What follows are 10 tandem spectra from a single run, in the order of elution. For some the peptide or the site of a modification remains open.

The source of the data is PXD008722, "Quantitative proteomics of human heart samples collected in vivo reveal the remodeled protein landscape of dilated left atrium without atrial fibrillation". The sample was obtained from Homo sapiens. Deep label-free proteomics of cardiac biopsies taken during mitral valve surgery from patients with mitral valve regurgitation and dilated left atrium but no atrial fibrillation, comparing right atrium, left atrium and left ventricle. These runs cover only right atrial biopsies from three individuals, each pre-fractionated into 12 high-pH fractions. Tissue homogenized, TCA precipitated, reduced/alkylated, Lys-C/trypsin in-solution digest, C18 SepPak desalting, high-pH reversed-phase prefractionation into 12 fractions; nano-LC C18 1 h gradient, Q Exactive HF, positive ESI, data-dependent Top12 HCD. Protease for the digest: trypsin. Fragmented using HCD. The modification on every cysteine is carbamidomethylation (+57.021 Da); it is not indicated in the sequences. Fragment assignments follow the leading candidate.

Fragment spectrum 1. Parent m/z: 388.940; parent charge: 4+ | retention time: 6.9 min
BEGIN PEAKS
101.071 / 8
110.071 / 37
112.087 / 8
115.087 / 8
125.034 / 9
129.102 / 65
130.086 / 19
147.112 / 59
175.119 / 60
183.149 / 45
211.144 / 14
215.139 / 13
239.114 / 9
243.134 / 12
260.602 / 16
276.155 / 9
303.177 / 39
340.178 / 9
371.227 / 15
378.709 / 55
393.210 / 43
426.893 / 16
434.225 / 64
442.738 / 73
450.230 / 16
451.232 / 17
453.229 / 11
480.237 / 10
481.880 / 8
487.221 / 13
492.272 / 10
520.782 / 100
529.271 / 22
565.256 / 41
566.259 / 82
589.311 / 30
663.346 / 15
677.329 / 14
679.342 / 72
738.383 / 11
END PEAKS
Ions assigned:
ion	m/z
y1 +R	175.119
y2 +Q	303.177
y4 +PE	529.271
y6++ +AR	378.709
y7++ +Q	442.738
y8++ +V	492.272
y9++ +G	520.782
y10++ +H	589.311
y10+++	393.210
y11+++ +T	426.893
y12+++ +C	480.237
y7-NH3++	434.225
TH internal	239.114
Imm-Q	101.071
Imm-H	110.071
Imm-R-NH3	112.087
Candidates:
#1 NCTHGVQARPEQR, probability 99%
Modifications: only the fixed ones
Protein match: Regulator of G-protein signaling 3 (RGS3, P49796)
Residues the ladder does not order: A8-R9, P10-E11

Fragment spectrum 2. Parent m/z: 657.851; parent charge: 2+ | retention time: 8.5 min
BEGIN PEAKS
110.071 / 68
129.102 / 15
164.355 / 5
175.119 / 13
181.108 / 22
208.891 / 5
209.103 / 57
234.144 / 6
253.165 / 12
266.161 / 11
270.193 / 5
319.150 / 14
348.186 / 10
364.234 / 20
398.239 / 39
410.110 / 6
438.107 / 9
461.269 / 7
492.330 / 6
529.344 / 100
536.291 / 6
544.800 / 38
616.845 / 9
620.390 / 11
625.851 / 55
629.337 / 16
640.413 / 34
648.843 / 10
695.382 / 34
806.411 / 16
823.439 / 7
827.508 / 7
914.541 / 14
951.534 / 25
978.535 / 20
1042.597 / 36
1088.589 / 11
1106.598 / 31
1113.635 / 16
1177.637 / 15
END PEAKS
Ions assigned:
ion	m/z
y1 +R	175.119
y9	978.535
y10 +Q	1106.598
y11 +A	1177.637
b2 +HA	209.103
y8-CH4SO	827.508
y9-CH4SO	914.541
y10-CH4SO	1042.597
y10-H2O	1088.589
y10-H2O++	544.800
y11-CH4SO	1113.635
b3-H2O	319.150
a2	181.108
parent-CH4SO++	625.851
parent-H2O++	648.843
Imm-H	110.071
Candidates:
#1 HAQSGTIM[+15.9949]AVKR, probability 90%
Modifications: oxidation on M8
Protein match: Dual specificity mitogen-activated protein kinase kinase 3 (MAP2K3, P46734)
Residues the ladder does not order: S4-K11

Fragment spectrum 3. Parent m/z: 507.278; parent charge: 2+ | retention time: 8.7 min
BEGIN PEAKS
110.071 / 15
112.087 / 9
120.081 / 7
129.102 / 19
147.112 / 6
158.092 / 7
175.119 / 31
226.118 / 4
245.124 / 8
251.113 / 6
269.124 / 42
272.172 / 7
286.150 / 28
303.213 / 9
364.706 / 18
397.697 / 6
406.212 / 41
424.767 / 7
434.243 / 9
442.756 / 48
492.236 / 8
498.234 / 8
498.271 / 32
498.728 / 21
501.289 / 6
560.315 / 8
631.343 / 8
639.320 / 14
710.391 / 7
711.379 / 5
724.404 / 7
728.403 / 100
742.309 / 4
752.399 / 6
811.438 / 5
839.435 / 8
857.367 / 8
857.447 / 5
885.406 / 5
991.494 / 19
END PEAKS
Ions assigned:
ion	m/z
y1 +R	175.119
y5	560.315
y7 +PA	728.403
y7++	364.706
y8++ +R	442.756
b2 +ER	286.150
b6	639.320
b7 +L	752.399
b8 +S	839.435
y1-NH3	158.092
y2-NH3	245.124
y7-H2O	710.391
y7-NH3	711.379
y8-NH3++	434.243
b2-NH3	269.124
a7	724.404
a8	811.438
parent-H2O++	498.271
PAG internal	226.118
Imm-R-NH3	112.087
Candidates:
#1 ERPAGQLSR, probability 99%
Modifications: none
Protein match: Segment polarity protein dishevelled homolog DVL-1 (DVL1, O14640)
Residues the ladder does not order: P3-A4, G5-Q6

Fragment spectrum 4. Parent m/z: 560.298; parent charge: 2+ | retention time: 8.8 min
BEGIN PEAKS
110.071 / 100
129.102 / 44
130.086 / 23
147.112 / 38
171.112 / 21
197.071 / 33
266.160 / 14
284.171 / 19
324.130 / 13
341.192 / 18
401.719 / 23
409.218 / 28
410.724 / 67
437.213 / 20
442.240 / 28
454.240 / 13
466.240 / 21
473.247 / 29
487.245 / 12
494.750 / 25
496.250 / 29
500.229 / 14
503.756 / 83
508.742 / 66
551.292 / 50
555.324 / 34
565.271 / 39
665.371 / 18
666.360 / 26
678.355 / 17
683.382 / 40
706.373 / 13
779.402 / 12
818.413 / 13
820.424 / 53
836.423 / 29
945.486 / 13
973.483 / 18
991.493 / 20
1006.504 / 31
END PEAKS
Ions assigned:
ion	m/z
y1 +K	147.112
y2 +H	284.171
y3 +G	341.192
y4 +T	442.240
y5 +L	555.324
y6 +Q	683.382
y7++ +H	410.724
y9 +GE	1006.504
y9++	503.756
b2 +IG	171.112
b4 +EH	437.213
b5 +Q	565.271
b6 +L	678.355
b7 +T	779.402
b8 +G	836.423
b9 +H	973.483
b9++	487.245
y1-H2O	129.102
y1-NH3	130.086
y2-H2O	266.160
y6-H2O	665.371
y6-NH3	666.360
y7-H2O++	401.719
y8-H2O++	466.240
y9-H2O++	494.750
b8-H2O	818.413
a4	409.218
a9	945.486
parent-H2O++	551.292
GEH internal	324.130
Imm-H	110.071
Candidates:
#1 IGEHQLTGHK, probability 99%
Modifications: none
Protein match: 5'-AMP-activated protein kinase catalytic subunit alpha-2 (PRKAA2, P54646)
Residues the ladder does not order: none

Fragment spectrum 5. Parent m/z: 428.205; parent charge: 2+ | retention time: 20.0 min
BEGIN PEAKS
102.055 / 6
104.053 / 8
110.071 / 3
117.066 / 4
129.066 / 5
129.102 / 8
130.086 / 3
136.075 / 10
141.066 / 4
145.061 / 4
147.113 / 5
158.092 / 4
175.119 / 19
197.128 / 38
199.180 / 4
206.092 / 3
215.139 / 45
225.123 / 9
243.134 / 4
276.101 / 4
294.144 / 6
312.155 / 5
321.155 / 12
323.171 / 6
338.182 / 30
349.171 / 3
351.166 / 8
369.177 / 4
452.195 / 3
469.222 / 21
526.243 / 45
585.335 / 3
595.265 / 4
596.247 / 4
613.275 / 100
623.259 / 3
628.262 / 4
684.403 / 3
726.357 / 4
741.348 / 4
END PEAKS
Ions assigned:
ion	m/z
y1 +R	175.119
y2 +Y	338.182
y3 +M	469.222
y4 +G	526.243
y5 +S	613.275
y6 +L	726.357
b2 +EL	243.134
y1-NH3	158.092
y2-NH3	321.155
y3-NH3	452.195
y5-H2O	595.265
y5-NH3	596.247
b2-H2O	225.123
b3-H2O	312.155
b4-H2O	369.177
a1	102.055
a2	215.139
SG-CO internal	117.066
SG internal	145.061
SGM internal	276.101
Imm-M	104.053
Imm-Y	136.075
Candidates:
#1 ELSGMYR, probability 99%
Modifications: none
Protein match: Popeye domain-containing protein 1 (POPDC1, Q8NE79)
Residues the ladder does not order: none

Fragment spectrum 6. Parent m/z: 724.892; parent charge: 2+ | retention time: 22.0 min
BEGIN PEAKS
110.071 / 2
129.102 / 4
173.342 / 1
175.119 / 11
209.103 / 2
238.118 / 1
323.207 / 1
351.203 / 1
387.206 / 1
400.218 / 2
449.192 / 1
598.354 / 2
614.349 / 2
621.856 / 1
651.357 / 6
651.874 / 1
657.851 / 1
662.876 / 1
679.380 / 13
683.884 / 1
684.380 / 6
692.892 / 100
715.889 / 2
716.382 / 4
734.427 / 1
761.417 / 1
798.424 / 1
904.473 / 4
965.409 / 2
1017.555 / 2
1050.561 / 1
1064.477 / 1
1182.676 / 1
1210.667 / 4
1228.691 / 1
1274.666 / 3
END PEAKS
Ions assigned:
ion	m/z
y1 +R	175.119
y5	651.357
b7	798.424
b11	1274.666
y3-NH3	400.218
y7-NH3	904.473
y8-NH3	1017.555
y10-NH3++	614.349
b3-CH4SO	238.118
b4-CH4SO	351.203
b7-CH4SO	734.427
b11-CH4SO	1210.667
parent-CH4SO++	692.892
parent-H2O++	715.889
parent-NH3++	716.382
Imm-H	110.071
Candidates:
#1 M[+15.9949]GPLINRPHLER, probability 60%

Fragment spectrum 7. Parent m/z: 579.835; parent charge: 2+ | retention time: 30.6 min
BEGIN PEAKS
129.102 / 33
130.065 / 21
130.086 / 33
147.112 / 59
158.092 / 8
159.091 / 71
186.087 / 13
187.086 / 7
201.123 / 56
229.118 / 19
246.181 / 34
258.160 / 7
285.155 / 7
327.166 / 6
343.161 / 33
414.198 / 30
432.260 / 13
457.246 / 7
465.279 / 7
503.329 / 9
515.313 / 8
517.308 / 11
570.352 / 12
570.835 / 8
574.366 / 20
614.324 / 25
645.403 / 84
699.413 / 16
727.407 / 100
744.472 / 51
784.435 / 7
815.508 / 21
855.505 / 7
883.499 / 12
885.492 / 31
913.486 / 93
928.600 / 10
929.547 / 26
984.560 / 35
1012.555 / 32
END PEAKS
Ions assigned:
ion	m/z
y1 +K	147.112
y2 +V	246.181
y3 +W	432.260
y8++	515.313
b5	614.324
b6 +L	727.407
b7 +W	913.486
b7++	457.246
b8 +V	1012.555
y1-H2O	129.102
y1-NH3	130.086
y7-H2O	855.505
a6	699.413
a7	885.492
a8	984.560
Imm-W	159.091
Candidates:
#1 ERNTILWVK, probability 99%
Modifications: none
Protein match: Titin (TTN, Q8WZ42)
Residues the ladder does not order: R2-I5

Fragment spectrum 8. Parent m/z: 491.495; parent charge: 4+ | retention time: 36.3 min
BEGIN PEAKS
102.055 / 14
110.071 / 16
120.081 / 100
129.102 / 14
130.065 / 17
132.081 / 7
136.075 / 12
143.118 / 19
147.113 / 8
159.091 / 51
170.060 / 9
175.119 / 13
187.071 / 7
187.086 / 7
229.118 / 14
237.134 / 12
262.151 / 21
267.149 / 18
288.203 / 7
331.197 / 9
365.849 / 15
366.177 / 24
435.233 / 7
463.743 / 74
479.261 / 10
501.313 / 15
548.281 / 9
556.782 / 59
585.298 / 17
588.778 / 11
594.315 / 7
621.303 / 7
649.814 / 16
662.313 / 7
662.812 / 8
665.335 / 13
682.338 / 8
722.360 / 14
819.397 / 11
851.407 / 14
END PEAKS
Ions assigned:
ion	m/z
y1 +R	175.119
y2 +S	262.151
y5 +PPE	585.298
y7++ +QR	435.233
y8++ +G	463.743
y9++ +W	556.782
y10++ +E	621.303
y11++ +G	649.814
b2 +VH	237.134
b3 +E	366.177
b4 +L	479.261
b5 +W	665.335
b6 +G	722.360
b7 +E	851.407
GE internal	187.071
Imm-E	102.055
Imm-H	110.071
Imm-W	159.091
Candidates:
#1 VHELWGEWGQRPPESR, probability 99%
Modifications: none
Protein match: Perilipin-5 (PLIN5, Q00G26)
Residues the ladder does not order: V1-H2, Q10-R11, P12-E14

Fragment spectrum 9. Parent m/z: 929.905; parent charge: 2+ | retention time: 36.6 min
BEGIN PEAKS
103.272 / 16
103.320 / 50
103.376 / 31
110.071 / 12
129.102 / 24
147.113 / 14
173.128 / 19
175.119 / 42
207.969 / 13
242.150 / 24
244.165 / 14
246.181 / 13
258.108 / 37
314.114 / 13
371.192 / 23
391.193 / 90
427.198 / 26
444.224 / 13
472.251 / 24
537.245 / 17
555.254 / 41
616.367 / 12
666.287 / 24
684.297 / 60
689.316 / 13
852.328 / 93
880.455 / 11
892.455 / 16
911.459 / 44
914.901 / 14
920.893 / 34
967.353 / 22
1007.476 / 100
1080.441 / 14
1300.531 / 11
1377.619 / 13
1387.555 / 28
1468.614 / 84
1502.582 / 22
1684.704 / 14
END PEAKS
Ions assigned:
ion	m/z
y1 +R	175.119
y3 +SE	391.193
y6 +CWD	852.328
y7 +D	967.353
y8 +I	1080.441
y10 +GY	1300.531
y11 +S	1387.555
y12 +D	1502.582
b4	472.251
b8	892.455
b9 +D	1007.476
b12 +CWD	1468.614
a2	173.128
parent-H2O++	920.893
Candidates:
#1 SIRDSGYIDCWDSER, probability 99%
Modifications: only the fixed ones
Protein match: LIM and calponin homology domains-containing protein 1 (LIMCH1, Q9UPQ0)
Residues the ladder does not order: S1-R3, G6-Y7, C10-D12, S13-E14

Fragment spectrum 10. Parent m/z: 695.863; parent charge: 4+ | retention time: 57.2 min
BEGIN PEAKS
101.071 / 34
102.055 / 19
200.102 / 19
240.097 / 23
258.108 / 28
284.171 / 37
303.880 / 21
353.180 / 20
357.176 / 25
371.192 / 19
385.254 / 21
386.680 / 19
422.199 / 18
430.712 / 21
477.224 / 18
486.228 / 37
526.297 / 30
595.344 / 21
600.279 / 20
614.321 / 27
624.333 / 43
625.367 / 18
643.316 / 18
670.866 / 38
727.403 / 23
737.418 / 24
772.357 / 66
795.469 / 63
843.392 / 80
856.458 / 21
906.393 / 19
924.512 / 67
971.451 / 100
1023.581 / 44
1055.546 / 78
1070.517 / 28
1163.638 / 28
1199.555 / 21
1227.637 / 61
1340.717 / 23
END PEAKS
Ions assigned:
ion	m/z
y2 +HK	284.171
y4 +LE	526.297
y5 +V	625.367
y7 +GL	795.469
y8 +E	924.512
y9 +V	1023.581
y11 +GM[+15.9949]	1227.637
y11++	614.321
y12 +L	1340.717
y12++	670.866
y13++ +L	727.403
b6	643.316
b7 +E	772.357
b7++	386.680
b8 +A	843.392
b8++	422.199
b9 +Q	971.451
b9++	486.228
b10 +V	1070.517
b11 +E	1199.555
b11++	600.279
y11-CH4SO	1163.638
b9-H2O++	477.224
AQ internal	200.102
EQ-H2O internal	240.097
EQ internal	258.108
EQL-H2O internal	353.180
QVE internal	357.176
EQL internal	371.192
Imm-Q	101.071
Imm-E	102.055
Candidates:
#1 ATGREQEAQVEQLLGM[+15.9949]VEGLVLEHK, probability 99%
Modifications: oxidation on M16
Protein match: GTPase IMAP family member 1 (GIMAP1, Q8WWP7)
Residues the ladder does not order: A1-Q6, G15-M16, G19-L20, L22-E23, H24-K25